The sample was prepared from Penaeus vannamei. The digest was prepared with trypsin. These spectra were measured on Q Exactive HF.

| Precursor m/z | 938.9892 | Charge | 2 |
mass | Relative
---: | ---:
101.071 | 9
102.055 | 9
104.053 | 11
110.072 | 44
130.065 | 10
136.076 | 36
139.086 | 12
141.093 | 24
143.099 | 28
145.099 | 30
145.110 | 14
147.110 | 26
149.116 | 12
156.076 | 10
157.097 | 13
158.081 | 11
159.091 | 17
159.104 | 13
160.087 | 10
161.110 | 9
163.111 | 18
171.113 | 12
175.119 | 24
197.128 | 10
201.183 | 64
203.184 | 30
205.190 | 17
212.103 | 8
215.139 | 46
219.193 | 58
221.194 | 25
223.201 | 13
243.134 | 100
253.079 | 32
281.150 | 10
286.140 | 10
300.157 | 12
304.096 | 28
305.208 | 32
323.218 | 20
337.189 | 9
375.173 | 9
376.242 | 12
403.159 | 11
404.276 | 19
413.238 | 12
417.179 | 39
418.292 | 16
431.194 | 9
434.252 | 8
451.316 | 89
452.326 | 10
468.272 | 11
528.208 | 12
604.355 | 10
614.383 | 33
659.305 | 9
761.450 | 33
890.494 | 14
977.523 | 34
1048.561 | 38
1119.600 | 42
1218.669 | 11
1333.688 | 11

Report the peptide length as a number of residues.
14 residues in total.

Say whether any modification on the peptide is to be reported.
Yes. Modification list: an iTRAQ 8-plex tag on K14.

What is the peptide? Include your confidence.
- IEIGMDVAASEFYK[iTRAQ8plex] (99%)

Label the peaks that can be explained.
m/z 451.316: y1 +K[iTRAQ8plex]
m/z 614.383: y2 +Y
m/z 761.450: y3 +F
m/z 890.494: y4 +E
m/z 977.523: y5 +S
m/z 1048.561: y6 +A
m/z 1119.600: y7 +A
m/z 1218.669: y8 +V
m/z 1333.688: y9 +D
m/z 243.134: b2 +IE
m/z 413.238: b4 +IG
m/z 659.305: b6 +MD
m/z 215.139: a2
m/z 286.140: int. DVA
m/z 300.157: int. EIG
m/z 304.096: int. GMD
m/z 417.179: int. IGMD
m/z 431.194: int. EIGM
m/z 102.055: immonium E
m/z 104.053: immonium M
m/z 136.076: immonium Y